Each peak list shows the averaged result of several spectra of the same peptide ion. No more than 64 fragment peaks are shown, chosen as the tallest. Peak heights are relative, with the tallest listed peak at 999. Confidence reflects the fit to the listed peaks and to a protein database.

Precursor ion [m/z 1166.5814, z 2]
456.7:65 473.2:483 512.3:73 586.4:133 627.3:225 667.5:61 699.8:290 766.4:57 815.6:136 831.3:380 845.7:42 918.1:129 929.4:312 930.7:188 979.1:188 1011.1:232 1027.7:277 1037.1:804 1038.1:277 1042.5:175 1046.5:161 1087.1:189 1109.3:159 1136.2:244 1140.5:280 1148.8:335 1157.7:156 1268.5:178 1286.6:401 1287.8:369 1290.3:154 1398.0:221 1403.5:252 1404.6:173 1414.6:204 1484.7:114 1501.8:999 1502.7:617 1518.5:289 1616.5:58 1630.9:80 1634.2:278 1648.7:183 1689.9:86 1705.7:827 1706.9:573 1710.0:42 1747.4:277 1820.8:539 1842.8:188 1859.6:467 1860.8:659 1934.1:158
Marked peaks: {"y4": 473.2, "y5": 586.4, "y8": 929.4, "y9": 1042.5, "y11": 1286.6, "y12": 1414.6, "y13": 1501.8, "y14": 1648.7, "y15": 1705.7, "y16": 1820.8, "y17": 1934.1, "y18^2+": 1011.1, "y20^2+": 1109.3, "b5": 512.3, "b6": 627.3, "b8": 831.3, "b9": 918.1, "b10": 1046.5, "b12": 1290.3, "b13": 1403.5, "b14": 1518.5, "b17": 1859.6, "y10-NH3": 1140.5, "y11-H2O": 1268.5, "y13-NH3": 1484.7, "y14-H2O": 1630.9, "b15-NH3": 1616.5, "b17-NH3": 1842.8, "b13 isotope": 1404.6, "y13 isotope": 1502.7}
Peptide call: DPVSLDGFSQEDLDDLINVIK (secure)
Mods: none
Molecular formula: C102H162N24O38
Explained intensity: 60%
Bonds covered: 14 of 20
Organism: Schizosaccharomyces pombe
Order taken from the database: P2-V3, E11-D12, D15-L16, N18-K21

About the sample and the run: Source organism: Schizosaccharomyces pombe. Spectra were acquired by CID fragmentation. Expect fragment mass errors of up to 0.5 m/z.